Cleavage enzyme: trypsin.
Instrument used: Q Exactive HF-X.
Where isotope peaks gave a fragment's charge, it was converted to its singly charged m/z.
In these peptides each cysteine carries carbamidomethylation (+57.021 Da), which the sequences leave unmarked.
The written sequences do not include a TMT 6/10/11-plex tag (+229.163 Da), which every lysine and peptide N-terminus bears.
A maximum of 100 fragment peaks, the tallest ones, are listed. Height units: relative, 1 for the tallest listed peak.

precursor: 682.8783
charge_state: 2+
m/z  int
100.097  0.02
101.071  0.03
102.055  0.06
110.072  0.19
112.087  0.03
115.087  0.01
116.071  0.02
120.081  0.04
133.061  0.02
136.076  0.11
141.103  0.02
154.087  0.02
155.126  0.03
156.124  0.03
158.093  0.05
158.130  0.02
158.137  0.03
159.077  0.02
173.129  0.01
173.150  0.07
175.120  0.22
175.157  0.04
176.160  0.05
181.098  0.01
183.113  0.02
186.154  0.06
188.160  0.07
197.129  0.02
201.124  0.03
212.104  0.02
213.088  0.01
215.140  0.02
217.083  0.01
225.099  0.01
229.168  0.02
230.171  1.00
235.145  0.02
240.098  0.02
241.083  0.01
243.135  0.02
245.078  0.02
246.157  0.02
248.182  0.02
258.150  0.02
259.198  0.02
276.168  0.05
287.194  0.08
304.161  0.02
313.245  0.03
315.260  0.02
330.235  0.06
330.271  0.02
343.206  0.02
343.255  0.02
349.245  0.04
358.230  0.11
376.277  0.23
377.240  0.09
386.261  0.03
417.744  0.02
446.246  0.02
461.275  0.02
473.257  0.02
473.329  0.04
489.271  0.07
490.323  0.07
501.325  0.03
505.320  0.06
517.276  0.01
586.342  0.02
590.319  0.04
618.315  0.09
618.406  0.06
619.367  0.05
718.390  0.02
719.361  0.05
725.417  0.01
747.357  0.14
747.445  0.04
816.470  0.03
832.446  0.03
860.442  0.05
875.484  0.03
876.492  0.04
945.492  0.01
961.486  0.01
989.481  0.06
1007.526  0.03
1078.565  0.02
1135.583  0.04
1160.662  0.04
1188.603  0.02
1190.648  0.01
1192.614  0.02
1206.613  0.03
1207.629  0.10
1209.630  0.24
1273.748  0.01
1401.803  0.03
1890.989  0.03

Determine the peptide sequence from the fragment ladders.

The precursor appears at m/z 682.8783 with charge 2+; its neutral mass is 1363.742 Da.

We read the y series from the C-terminus, starting from water plus a proton (19.018):
y1 376.277: +357.259 = K(+229.16)
y2 505.320: +129.043 = E
y3 618.406: +113.086 = L/I
y4 747.445: +129.039 = E
y5 876.492: +129.047 = E
y6 1007.526: +131.034 = M
y7 1078.565: +71.039 = A
Difference between MH+ and the last y ion: 286.18 = G with the terminal +229.16

b series from the N-terminal end, starting value H+ (1.007):
b1 287.194: +286.187 = G with the terminal +229.16
b2 358.230: +71.036 = A
b3 489.271: +131.041 = M
b4 618.315: +129.044 = E
b5 747.357: +129.042 = E
b6 860.442: +113.085 = L/I
b7 989.481: +129.039 = E
Delta mass, final b ion to full peptide (MH+ minus water): 357.26 = K(+229.16)

The matched sequence, GAMEELEK, has a theoretical mass of 1363.742 Da. The ladders do not distinguish L from I.

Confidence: 99%
Fragment ions: 102.055 Imm-E; 230.171 cleaved tag; 259.198 a1; 287.194 b1; 330.235 a2; 358.230 b2; 376.277 y1; 461.275 a3; 489.271 b3; 505.320 y2; 590.319 a4; 618.315 b4; 618.406 y3; 719.361 a5; 747.357 b5; 747.445 y4; 832.446 a6; 860.442 b6; 876.492 y5; 961.486 a7; 989.481 b7; 1007.526 y6; 1078.565 y7